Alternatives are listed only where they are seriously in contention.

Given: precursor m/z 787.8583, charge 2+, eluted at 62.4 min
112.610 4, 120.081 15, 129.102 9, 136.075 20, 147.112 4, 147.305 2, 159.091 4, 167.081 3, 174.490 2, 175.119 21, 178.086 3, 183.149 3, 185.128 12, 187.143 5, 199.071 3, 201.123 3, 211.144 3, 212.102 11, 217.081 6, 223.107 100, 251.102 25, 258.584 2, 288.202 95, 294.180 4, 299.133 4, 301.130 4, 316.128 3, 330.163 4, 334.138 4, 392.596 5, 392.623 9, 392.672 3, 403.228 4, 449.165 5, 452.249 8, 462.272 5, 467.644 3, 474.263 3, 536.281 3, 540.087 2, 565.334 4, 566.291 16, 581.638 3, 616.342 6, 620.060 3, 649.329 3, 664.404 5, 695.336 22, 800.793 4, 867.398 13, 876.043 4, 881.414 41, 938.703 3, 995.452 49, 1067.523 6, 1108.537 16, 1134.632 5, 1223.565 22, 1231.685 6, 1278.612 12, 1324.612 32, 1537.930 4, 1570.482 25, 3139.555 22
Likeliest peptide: SYTDLNWEYDIR (0.99)
Elemental formula: C71H99N17O24; Calculated monoisotopic mass: 1573.7049 Da; Error: -1.8 ppm; Bonds covered: 10 of 11; Measured neutral mass: 1573.702 Da; Order taken from the database: S1-Y2
Matched peaks:
a2 223.107
y2 288.202
y7 995.452
y6 881.414
y10 1324.612
b2 251.102
y9 1223.565
y5 695.336
y1 175.119
imm(Y) 136.075
y4 566.291
y8 1108.537
int(TD) 217.081
b4-H2O 449.165
imm(W) 159.091
int(NW) 301.130
y3 403.228
b3-H2O 334.138
int(TDL) 330.163
int(TD-H2O) 199.071
int(WE) 316.128

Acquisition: The sample was prepared from Schistosoma mansoni. Experimental condition: material: esophageal fragment of adult worm; time: adult, 45 days after mouse infection. Digestion of the proteins employed trypsin. Measured on Q Exactive HF.